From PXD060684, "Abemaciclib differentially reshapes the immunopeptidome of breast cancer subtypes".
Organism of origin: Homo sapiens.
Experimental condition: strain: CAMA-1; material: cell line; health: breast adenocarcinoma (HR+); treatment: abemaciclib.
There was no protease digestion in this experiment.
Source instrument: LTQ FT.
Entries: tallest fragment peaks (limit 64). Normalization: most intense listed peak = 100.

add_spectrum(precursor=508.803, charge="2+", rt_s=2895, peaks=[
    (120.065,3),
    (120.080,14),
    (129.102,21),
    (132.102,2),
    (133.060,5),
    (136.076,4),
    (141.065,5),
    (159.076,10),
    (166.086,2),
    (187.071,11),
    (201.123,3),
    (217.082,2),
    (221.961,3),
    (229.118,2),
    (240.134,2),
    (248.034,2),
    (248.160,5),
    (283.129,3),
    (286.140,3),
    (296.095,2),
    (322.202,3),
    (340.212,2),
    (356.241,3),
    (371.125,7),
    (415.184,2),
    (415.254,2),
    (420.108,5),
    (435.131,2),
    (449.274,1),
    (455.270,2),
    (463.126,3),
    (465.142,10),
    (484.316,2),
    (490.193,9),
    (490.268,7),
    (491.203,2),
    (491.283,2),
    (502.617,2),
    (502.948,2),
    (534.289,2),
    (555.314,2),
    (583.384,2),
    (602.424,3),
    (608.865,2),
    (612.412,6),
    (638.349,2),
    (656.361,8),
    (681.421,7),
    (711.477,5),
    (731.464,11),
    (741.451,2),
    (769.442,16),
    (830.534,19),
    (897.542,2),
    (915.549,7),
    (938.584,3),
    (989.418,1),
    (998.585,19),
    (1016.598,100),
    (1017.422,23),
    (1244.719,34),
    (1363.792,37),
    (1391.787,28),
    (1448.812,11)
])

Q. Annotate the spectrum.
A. y(1) 120.07, y(2) 248.16, y(5) 602.42, y(6) 731.46, y(7) 830.53, b(2) 187.07, b(3) 286.14, b(4) 415.18, b(6) 656.36, b(7) 769.44, b(8) 897.54, b(8)²⁺ 449.27, b(6)-H2O 638.35, a(2) 159.08, a(7) 741.45, p 1016.60

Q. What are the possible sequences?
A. GEVEKLLKT
Assignment confidence: 99%

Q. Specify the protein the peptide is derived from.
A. AP-1 complex subunit gamma-1 (AP1G1, O43747), residues 140 to 148.

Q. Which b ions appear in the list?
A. b2, b3, b4, b6, b7 and b8.

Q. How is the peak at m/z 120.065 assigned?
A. It is y(1) at m/z 120.065: the last residue (T), charge 1+.

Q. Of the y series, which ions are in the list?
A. y1, y2, y5, y6 and y7.